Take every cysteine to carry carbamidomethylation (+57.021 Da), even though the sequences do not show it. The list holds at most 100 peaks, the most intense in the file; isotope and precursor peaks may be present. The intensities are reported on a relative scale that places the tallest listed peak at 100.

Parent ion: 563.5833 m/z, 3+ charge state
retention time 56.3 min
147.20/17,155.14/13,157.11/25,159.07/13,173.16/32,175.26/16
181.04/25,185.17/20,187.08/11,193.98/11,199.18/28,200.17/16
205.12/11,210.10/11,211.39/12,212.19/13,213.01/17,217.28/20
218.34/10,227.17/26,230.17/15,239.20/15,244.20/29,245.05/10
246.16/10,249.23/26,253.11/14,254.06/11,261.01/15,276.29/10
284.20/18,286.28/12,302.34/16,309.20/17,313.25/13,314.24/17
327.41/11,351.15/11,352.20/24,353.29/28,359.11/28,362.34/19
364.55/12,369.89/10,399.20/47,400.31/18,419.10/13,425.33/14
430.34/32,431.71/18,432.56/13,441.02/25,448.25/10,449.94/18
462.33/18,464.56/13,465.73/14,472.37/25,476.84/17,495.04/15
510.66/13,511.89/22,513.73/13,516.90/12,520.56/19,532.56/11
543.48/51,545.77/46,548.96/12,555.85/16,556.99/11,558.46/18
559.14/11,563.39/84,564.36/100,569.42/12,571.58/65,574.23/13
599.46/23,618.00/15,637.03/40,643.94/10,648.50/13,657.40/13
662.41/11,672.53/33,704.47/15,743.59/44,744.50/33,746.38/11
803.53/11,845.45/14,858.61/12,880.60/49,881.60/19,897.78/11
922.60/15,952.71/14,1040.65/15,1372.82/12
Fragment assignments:
y(1)+ 175.26
y(4)+ 430.34
y(5)+ 543.48
y(6)+ 672.53
y(7)+ 743.59
y(8)+ 880.60
y(8)++ 441.02
y(9)+ 1040.65
y(10)++ 571.58
y(11)++ 637.03
b(3)+ 302.34
y(1)-H2O+ 157.11
b(2)-H2O+ 227.17
b(3)-H2O+ 284.20
b(4)-H2O+ 399.20
a(2)+ 217.28
b(4)-H2O+ isotope 400.31
y(8)+ isotope 881.60
Assignment: EDGDMTCHAELAALR (99%)
PTMs: only the fixed ones
Elemental formula: C67H109N21O26S2
Mass error: -0.8 ppm
Cleavages seen: 10 of 14
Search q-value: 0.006
Protein: tRNA(Ile)-lysidine synthase (tilS, Q9RV23)
Taxon: Deinococcus radiodurans
Stretches of unproven order: E1-G3, A12-L14

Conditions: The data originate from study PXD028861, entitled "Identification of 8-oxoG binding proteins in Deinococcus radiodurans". Biological source: Deinococcus radiodurans R1 = ATCC 13939 = DSM 20539. Protease for the digest: trypsin. The method of fragmentation was HCD. Fragments were measured at unit resolution, so match them within 0.5 m/z.